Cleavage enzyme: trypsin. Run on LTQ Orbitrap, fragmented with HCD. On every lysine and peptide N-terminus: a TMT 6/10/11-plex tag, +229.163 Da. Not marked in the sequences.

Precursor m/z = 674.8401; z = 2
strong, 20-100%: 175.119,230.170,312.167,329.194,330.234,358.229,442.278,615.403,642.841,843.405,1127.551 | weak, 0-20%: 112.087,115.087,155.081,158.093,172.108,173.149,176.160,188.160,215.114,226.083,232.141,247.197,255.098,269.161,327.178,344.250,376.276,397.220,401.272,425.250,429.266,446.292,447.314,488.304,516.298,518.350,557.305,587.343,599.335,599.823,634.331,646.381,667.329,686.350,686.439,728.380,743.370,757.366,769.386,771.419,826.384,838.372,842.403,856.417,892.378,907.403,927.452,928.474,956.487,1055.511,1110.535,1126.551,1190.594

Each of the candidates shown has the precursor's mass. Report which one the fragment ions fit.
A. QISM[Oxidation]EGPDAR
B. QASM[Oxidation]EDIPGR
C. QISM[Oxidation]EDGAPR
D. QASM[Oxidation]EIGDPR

B = QASM[Oxidation]EDIPGR. b and y ion matches: 2 for A, 10 for B, 2 for C and 6 for D.

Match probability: 0.99
Peak labels: imm(R-NH3) (112.087); y1-NH3 (158.093); y1 (175.119); y2-NH3 (215.114); whole tag (230.170); y2 (232.141); y3-NH3 (312.167); y3 (329.194); a1 (330.234); b1 (358.229); a2 (401.272); y4-NH3 (425.250); b2 (429.266); y4 (442.278); a3 (488.304); b3 (516.298); y5 (557.305); b4-CH4SO (599.335); precursor-CH4SO(2+) (642.841); y6 (686.350); b5-CH4SO (728.380); y7-CH4SO (769.386); b6-CH4SO (843.405); y8-CH4SO (856.417); b6 (907.403); y9-CH4SO (927.452); b7-CH4SO (956.487)